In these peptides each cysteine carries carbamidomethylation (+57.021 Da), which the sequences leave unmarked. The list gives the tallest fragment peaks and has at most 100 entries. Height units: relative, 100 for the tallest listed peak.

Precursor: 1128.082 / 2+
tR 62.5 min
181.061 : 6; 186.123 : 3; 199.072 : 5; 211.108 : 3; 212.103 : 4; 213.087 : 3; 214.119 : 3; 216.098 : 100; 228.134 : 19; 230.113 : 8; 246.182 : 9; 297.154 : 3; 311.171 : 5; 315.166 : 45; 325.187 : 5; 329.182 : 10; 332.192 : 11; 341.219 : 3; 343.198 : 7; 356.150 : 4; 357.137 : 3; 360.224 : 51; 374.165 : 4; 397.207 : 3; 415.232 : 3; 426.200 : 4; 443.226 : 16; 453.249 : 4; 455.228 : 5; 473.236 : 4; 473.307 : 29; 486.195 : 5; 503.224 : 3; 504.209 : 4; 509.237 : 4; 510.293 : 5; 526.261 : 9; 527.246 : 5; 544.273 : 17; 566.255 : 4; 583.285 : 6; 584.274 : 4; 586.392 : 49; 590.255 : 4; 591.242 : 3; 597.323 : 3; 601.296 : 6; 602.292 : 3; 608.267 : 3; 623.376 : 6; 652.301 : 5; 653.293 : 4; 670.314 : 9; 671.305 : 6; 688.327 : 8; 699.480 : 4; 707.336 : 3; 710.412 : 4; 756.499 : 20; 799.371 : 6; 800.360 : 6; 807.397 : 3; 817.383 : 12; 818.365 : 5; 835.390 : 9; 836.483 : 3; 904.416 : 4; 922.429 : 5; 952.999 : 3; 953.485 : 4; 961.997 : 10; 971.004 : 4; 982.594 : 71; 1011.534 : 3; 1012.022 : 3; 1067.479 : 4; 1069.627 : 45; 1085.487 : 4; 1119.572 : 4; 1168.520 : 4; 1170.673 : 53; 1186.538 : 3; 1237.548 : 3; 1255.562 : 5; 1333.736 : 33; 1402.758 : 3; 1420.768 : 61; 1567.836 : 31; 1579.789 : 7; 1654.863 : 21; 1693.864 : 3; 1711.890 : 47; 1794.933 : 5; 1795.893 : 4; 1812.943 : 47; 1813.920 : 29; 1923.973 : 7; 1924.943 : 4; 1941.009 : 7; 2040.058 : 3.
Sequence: SQVQTGSFSYTSPEGILINVK (prob. 99%)
Chemical formula: C100H159N25O34
Monoisotopic mass: 2254.1481 Da
Backbone bonds with an ion: 17 of 20
Observed mass: 2254.149 Da
Order taken from the database: S1-Q2, P13-E14, V20-K21
Interpreted peaks:
mz,ion
216.098,b2
982.594,y9
1420.768,y13
1170.673,y11
360.224,y3
586.392,y5
1711.890,y16
1812.943,y17
315.166,b3
1069.627,y10
1333.736,y12
1567.836,y14
473.307,y4
1654.863,y15
756.499,y7
228.134,internal QV
544.273,b5
443.226,b4
817.383,b8-H2O
961.997,y18-H2O^2
329.182,internal VQT
835.390,b8
246.182,y2
526.261,b5-H2O
670.314,b7-H2O
230.113,internal QT
688.327,b7
343.198,y3-NH3
1941.009,y18
1923.973,y18-NH3
583.285,b6-H2O
671.305,b7-NH3
623.376,internal PEGILI
601.296,b6
527.246,b5-NH3
818.365,b8-NH3
1255.562,b12-H2O
510.293,internal PEGIL
922.429,b9
1794.933,y17-H2O
199.072,b2-NH3
311.171,internal VQT-H2O
426.200,b4-NH3
212.103,internal QT-H2O
374.165,internal QTGS
904.416,b9-H2O
1067.479,b10-H2O
1119.572,precursor-NH3^2
971.004,y18^2
1085.487,b10
699.480,y6
1168.520,b11-H2O
341.219,internal LIN
1186.538,b11
1011.534,y19-H2O^2
415.232,a4
1012.022,y19-NH3^2
807.397,a8
186.123,internal NV-CO
297.154,b3-H2O
214.119,internal NV
2040.058,y19
397.207,internal PEGI
1402.758,y13-H2O

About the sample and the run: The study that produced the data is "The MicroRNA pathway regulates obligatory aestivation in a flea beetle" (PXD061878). Species sampled: Psylliodes chrysocephalus. The study asks whether the microRNA pathway regulates obligatory summer dormancy (aestivation) in the cabbage stem flea beetle. Female adults fed dsRNA against Dicer-1 and Drosha, or control dsRNA against GFP, were sampled before aestivation (5 days) and during aestivation (15 days), with controls also at 30 days. Whole-body proteomes were compared by label-free quantification. Peptides were produced with trypsin as the protease. Run on Q Exactive, fragmented with HCD.